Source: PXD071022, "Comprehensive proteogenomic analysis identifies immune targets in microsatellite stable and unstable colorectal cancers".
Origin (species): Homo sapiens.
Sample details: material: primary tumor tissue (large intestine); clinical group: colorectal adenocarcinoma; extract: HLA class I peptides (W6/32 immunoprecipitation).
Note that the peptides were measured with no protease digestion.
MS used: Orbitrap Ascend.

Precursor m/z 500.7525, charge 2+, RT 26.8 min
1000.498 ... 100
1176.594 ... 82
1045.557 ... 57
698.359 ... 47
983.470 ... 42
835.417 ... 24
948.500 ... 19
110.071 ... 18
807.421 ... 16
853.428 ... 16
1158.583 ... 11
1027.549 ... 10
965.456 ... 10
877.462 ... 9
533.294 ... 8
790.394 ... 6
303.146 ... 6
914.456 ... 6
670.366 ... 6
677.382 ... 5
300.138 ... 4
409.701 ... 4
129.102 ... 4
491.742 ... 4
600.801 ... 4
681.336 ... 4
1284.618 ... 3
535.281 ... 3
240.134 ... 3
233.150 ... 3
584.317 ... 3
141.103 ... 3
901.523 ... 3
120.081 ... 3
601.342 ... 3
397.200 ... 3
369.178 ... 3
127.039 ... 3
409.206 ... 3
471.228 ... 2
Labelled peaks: y2+ = 303.15, b5+ = 584.32, b6+ = 698.36, b7+ = 835.42, b6-NH3+ = 681.34, b7-H2O++ = 409.21, b7-NH3++ = 409.70, a6+ = 670.37, a7+ = 807.42, precursor-H2O++ = 491.74, precursor+ = 1000.50, H immonium = 110.07, F immonium = 120.08
Best candidate: KPSRDNHF [0.60]; else another sequence or form [0.40]